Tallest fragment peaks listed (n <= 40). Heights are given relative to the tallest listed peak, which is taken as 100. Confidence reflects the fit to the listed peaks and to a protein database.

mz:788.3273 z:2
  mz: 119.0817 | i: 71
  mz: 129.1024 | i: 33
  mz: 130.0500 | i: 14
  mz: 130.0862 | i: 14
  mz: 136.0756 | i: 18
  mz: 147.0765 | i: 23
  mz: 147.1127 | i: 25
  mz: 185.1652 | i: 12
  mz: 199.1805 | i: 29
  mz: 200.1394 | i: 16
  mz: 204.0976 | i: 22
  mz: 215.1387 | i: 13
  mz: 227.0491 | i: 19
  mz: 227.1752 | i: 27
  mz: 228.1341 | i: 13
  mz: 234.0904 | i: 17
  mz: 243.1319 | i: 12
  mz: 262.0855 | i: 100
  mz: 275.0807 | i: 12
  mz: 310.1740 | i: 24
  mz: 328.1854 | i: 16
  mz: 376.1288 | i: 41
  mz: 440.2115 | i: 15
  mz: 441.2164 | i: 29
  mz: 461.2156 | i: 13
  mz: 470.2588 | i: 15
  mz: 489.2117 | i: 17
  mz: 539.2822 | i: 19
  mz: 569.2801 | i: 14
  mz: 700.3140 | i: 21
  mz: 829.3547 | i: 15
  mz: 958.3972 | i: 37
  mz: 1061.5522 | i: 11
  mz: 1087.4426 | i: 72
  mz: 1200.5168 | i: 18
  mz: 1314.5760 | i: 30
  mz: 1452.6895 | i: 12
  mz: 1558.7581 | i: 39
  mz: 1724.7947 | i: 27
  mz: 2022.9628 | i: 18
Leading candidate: TC(+57.02)NIEEEMQMYK - 0.99
Modifications: carbamidomethylation on C2 | Mass error: -0.9 ppm | Intensity explained: 61% | Organism: Nematostella vectensis | Neutral mass: 1574.640 Da | Residues the ladder does not order: T1-C2
Annotated peaks: 262.0855 = b2 | 1087.4426 = y8 | 376.1288 = b3 | 958.3972 = y7 | 129.1024 = y1-18 | 1314.5760 = y10 | 441.2164 = y3 | 147.1127 = y1 | 310.1740 = y2 | 700.3140 = y5 | 136.0756 = immonium Y | 1200.5168 = y9 | 234.0904 = a2 | 489.2117 = b4 | 200.1394 = int(NI-28) | 829.3547 = y6 | 130.0862 = y1-17 | 569.2801 = y4 | 461.2156 = a4 | 215.1387 = int(IE-28) | 228.1341 = int(NI) | 243.1319 = int(IE) | 275.0807 = int(C(+57.02)N)

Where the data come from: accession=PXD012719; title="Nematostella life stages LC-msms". Organism(s): Nematostella vectensis. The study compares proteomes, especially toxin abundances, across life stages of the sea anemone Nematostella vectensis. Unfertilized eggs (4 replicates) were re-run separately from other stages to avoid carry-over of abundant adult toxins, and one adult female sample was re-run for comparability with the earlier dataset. Proteolytic enzyme: trypsin. Instrument = Q Exactive. Charge deconvolution was applied to those fragments whose charge was readable.